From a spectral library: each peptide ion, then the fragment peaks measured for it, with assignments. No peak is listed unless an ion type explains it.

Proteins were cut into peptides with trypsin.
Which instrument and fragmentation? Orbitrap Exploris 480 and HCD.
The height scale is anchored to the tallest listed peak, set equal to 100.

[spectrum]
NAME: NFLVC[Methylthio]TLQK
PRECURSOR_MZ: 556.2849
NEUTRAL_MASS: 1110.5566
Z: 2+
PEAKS
(120.0805,80) F immonium
(129.1017,36) y1-H2O+
(130.0863,9) y1-NH3+
(147.1122,20) y1+
(234.1232,100) a2+
(257.1623,8) y2-H2O+
(258.1454,13) y2-NH3+
(262.1173,32) b2+
(275.1713,12) y2+
(357.1920,8) b3-H2O+
(375.2027,23) b3+
(388.2556,8) y3+
(638.2976,28) y5+
(737.3646,33) y6+
(850.4504,35) y7+
Match probability: 0.99